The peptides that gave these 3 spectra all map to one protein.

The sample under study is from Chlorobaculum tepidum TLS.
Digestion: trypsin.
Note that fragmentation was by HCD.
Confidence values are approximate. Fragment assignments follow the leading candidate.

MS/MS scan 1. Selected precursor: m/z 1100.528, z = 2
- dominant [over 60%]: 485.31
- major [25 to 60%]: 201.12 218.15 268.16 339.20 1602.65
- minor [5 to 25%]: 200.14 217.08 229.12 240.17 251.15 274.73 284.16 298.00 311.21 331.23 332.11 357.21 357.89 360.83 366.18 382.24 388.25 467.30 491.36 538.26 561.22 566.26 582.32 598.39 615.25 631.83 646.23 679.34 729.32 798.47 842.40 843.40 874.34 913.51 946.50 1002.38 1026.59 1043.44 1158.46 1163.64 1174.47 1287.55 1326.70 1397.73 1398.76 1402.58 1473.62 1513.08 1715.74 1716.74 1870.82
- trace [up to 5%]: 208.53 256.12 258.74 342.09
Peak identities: y2 at 218.15; y3 at 331.23; y4 at 388.25; y5 at 485.31; y6 at 598.39; y8 at 798.47; y9 at 913.51; y10 at 1026.59; y11 at 1163.64; y11++ at 582.32; y12 at 1326.70; y13 at 1397.73; b2 at 229.12; b8 at 874.34; b10 at 1174.47; b11 at 1287.55; b12 at 1402.58; b13 at 1473.62; b14 at 1602.65; b15 at 1715.74; y2-H2O at 200.14; a2 at 201.12; int(SE) at 217.08; int(HL) at 251.15; int(LPG) at 268.16; int(SED) at 332.11; int(PGIA) at 339.20; int(HLD) at 366.18; b15 isotope at 1716.74
Ranked matches:
#1 DISEDENAYHLDAELPGIAK (99%)

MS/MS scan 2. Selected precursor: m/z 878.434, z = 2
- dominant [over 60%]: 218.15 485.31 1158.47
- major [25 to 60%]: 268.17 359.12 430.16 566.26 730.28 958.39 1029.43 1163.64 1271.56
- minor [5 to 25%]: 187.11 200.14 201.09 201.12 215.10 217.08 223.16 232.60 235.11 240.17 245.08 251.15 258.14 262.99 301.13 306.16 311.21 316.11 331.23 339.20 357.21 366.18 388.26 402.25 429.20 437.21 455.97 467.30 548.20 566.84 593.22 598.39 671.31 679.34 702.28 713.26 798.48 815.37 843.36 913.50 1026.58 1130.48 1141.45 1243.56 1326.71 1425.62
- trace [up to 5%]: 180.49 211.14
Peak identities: y2 at 218.15; y3 at 331.23; y4 at 388.26; y5 at 485.31; y6 at 598.39; y8 at 798.48; y9 at 913.50; y10 at 1026.58; y11 at 1163.64; y12 at 1326.71; b2 at 245.08; b3 at 359.12; b4 at 430.16; b5 at 593.22; b6 at 730.28; b7 at 843.36; b8 at 958.39; b9 at 1029.43; b10 at 1158.47; b11 at 1271.56; b13 at 1425.62; y2-H2O at 200.14; y2-NH3 at 201.12; b10-NH3 at 1141.45; a2 at 217.08; a6 at 702.28; a7 at 815.37; a10 at 1130.48; a11 at 1243.56; int(AE) at 201.09; int(LP) at 211.14; int(HL-CO) at 223.16; int(AY) at 235.11; int(HL) at 251.15; int(LPG) at 268.17; int(YH) at 301.13; int(DAE) at 316.11; int(PGIA) at 339.20; int(HLD) at 366.18; int(LDAE) at 429.20; int(HLDA) at 437.21
Ranked matches:
#1 DENAYHLDAELPGIAK (99%)

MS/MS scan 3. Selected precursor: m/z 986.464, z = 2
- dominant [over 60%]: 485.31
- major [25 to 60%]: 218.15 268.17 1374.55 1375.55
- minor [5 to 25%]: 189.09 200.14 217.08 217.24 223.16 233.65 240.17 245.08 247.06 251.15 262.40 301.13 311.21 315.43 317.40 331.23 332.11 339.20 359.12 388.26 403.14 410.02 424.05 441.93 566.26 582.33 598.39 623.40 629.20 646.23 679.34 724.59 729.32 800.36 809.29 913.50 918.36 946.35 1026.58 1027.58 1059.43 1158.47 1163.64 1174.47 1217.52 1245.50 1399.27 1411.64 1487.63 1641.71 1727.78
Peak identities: y2 at 218.15; y3 at 331.23; y4 at 388.26; y5 at 485.31; y6 at 598.39; y9 at 913.50; y10 at 1026.58; y11 at 1163.64; y11++ at 582.33; b2 at 217.08; b3 at 332.11; b6 at 646.23; b7 at 809.29; b8 at 946.35; b9 at 1059.43; b10 at 1174.47; b11 at 1245.50; b12 at 1374.55; b13 at 1487.63; b15 at 1641.71; y2-H2O at 200.14; b6-NH3 at 629.20; a2 at 189.09; a8 at 918.36; int(HL-CO) at 223.16; int(ED) at 245.08; int(HL) at 251.15; int(LPG) at 268.17; int(YH) at 301.13; int(PGIA) at 339.20; int(DEN) at 359.12; b12 isotope at 1375.55
Ranked matches:
#1 SEDENAYHLDAELPGIAK (99%)

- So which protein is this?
  Heat shock protein, HSP20 family (CT0644, Q8KEP2).

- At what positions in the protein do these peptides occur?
  DISEDENAYHLDAELPGIAK (31-50), SEDENAYHLDAELPGIAK (33-50), DENAYHLDAELPGIAK (35-50).

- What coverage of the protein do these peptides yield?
  20 of 132 residues covered (15%).